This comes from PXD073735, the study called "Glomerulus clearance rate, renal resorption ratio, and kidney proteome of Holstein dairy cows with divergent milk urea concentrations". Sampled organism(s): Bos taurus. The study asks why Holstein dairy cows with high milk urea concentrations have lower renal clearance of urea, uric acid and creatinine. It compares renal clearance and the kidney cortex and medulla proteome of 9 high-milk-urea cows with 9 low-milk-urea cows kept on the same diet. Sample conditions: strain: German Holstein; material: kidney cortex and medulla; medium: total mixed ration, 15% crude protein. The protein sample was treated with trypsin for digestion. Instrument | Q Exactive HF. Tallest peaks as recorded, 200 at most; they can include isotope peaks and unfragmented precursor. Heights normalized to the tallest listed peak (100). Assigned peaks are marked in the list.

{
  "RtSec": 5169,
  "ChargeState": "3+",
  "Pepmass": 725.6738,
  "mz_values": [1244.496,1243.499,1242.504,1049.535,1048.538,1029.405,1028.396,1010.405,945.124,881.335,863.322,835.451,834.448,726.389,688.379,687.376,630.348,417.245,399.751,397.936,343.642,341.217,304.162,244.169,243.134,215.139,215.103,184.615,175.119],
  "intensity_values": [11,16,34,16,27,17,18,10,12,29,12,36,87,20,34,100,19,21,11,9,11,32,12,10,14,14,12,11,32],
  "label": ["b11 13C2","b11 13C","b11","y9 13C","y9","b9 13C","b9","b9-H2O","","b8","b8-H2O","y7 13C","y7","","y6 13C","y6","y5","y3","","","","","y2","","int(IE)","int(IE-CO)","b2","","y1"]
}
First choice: VN(+0.98)SMDFGEFVDVFGNVIER
Confidence: highly likely
PTMs: deamidation on N2 | Molecular formula: C97H143N23O32S | Calculated monoisotopic mass: 2173.9990 Da | Share of listed intensity explained: 83% | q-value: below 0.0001 | Protein match: 2-oxo-4-hydroxy-4-carboxy-5-ureidoimidazoline decarboxylase (URAD, A5PJD0)